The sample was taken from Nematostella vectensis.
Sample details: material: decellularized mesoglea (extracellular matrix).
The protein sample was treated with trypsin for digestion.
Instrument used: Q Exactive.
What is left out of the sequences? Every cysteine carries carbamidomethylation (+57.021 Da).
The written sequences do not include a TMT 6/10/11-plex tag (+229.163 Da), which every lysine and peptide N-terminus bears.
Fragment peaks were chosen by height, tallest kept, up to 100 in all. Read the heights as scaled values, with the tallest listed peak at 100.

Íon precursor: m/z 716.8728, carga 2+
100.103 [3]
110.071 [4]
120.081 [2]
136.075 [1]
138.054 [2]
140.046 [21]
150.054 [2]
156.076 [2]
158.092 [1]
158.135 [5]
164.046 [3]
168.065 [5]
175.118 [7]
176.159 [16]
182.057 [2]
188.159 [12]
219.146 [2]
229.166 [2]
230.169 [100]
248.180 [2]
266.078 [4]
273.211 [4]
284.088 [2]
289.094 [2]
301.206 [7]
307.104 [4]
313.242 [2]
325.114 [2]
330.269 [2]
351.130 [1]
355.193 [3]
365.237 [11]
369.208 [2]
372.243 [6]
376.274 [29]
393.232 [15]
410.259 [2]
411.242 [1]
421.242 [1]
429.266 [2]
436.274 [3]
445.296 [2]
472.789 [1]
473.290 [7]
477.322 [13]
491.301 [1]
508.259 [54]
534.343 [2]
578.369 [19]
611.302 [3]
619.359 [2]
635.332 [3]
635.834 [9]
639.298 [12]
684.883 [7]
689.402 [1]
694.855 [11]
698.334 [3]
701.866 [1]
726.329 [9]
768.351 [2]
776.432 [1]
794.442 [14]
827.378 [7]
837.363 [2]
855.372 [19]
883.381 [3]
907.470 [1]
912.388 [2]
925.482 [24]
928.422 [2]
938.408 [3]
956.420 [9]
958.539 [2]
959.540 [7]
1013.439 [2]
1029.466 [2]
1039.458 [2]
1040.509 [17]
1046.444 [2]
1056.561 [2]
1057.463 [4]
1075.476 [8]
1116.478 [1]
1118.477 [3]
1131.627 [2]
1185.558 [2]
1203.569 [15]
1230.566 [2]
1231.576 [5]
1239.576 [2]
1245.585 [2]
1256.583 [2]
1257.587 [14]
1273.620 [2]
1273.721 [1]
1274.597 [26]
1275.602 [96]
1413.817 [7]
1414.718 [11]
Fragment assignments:
* 376.274 = y1
* 477.322 = y2
* 578.369 = y3
* 794.442 = y5
* 925.482 = y6
* 1040.509 = y7
* 393.232 = b1
* 508.259 = b2
* 639.298 = b3
* 726.329 = b4
* 855.372 = b5
* 956.420 = b6
* 1057.463 = b7
* 689.402 = y4-H2O
* 776.432 = y5-H2O
* 907.470 = y6-H2O
* 837.363 = b5-H2O
* 938.408 = b6-H2O
* 1039.458 = b7-H2O
* 365.237 = a1
* 611.302 = a3
* 698.334 = a4
* 827.378 = a5
* 928.422 = a6
* 1029.466 = a7
* 136.075 = imm(Y)
* 230.169 = cleaved tag
Possible identities:
1. YDMSETTK 99%
Modified residues: only the fixed ones; Formula: C56[13C]8H103N11[15N]2O21S; Monoisotopic mass: 1431.7321 Da; Precursor mass error: -0.8 ppm; Explained intensity: 48%; Bond coverage: 7 of 7; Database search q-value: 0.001; From protein: NADP-dependent 3-hydroxy acid dehydrogenase YdfG (NEMVEDRAFT_v1g53219, A7SXC4); Position in protein: 203-210; Observed mass: 1431.731 Da; Order taken from the database: none